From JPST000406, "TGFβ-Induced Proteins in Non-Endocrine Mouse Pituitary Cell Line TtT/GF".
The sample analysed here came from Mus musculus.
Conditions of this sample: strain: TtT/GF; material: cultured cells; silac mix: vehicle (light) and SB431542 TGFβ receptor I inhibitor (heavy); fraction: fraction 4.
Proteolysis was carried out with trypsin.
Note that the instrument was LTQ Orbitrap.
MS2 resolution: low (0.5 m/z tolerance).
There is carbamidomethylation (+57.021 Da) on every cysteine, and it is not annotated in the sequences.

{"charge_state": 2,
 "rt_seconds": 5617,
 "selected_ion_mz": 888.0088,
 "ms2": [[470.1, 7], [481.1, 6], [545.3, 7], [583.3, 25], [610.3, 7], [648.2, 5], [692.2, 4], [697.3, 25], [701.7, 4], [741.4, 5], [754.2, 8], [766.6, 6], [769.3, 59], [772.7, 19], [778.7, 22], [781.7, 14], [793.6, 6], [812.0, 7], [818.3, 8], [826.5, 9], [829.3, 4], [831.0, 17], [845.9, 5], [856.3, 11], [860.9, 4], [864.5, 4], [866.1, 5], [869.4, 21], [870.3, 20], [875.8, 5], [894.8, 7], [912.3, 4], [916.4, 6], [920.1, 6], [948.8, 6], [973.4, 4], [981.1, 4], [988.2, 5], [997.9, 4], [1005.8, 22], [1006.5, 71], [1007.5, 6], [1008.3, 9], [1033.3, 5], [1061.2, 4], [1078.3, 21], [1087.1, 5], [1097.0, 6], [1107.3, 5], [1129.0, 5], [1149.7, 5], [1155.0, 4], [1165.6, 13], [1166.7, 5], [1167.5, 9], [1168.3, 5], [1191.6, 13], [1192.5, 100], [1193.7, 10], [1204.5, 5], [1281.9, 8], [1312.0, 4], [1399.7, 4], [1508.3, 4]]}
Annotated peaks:
- b4, 470.1
- y4, 481.1
- b5, 583.3
- y5, 610.3
- y6, 697.3
- a6, 741.4
- b6, 769.3
- y13^2+, 781.7
- y9, 1006.5
- y9 isotope, 1007.5
- b10, 1165.6
- b10 isotope, 1166.7
- y10, 1192.5
Top hit: VIQEIWPVLSETLNK(+6.02) [almost certain]
Modified residues: a heavy SILAC label on K15 | Elemental formula: C76[13C]6H133N19O24 | Precursor mass error: +3.3 ppm | Intensity explained: 46% | Protein: Transportin-3 (Tnpo3, Q6P2B1) | Protein positions: 637-651 | Species: Mus musculus | Observed mass: 1774.003 Da | Stretches of unproven order: V1-I2, Q3-E4, P7-L9, T12-K15